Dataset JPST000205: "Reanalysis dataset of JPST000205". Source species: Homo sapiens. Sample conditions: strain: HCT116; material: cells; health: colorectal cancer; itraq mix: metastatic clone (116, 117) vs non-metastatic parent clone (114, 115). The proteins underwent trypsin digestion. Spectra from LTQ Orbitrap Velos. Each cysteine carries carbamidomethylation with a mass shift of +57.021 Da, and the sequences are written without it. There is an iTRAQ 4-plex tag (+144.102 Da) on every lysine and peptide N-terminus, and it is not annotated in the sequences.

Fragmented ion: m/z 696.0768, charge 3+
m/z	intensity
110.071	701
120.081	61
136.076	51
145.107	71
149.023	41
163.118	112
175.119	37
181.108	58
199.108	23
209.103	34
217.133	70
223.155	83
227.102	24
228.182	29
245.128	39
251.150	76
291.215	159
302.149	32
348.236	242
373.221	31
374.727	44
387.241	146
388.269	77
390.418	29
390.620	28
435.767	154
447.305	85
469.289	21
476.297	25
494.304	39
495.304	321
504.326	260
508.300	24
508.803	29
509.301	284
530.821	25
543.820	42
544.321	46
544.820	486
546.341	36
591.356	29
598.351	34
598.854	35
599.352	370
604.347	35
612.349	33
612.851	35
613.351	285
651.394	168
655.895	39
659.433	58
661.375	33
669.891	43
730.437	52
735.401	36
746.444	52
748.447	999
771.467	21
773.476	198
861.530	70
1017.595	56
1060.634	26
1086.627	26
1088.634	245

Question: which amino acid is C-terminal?
Lysine, symbol K.

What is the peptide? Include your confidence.
EKINPFAHLPFGVGK, firm, 99%

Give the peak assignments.
| m/z | ion |
|---|---|
| 291.22 | y1 +K |
| 348.24 | y2 +G |
| 447.31 | y3 +V |
| 504.33 | y4 +G |
| 651.39 | y5 +F |
| 748.45 | y6 +P |
| 374.73 | y6++ |
| 861.53 | y7 +L |
| 659.43 | b3 +EKI |
| 773.48 | b4 +N |
| 387.24 | b4++ |
| 435.77 | b5++ +P |
| 1017.60 | b6 +F |
| 509.30 | b6++ |
| 1088.63 | b7 +A |
| 544.82 | b7++ |
| 613.35 | b8++ +H |
| 669.89 | b9++ +L |
| 604.35 | b8-H2O++ |
| 661.38 | b9-NH3++ |
| 1060.63 | a7 |
| 181.11 | internal AH-CO |
| 209.10 | internal AH |
| 217.13 | internal PF-CO |
| 223.16 | internal HL-CO |
| 245.13 | internal PF |
| 251.15 | internal HL |
| 302.15 | internal PFG |
| 110.07 | immonium H |
| 120.08 | immonium F |

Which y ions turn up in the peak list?
y1, y2, y3, y4, y5, y6 and y7.

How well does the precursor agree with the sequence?
-0.7 ppm, based on a calculated m/z of 696.0773.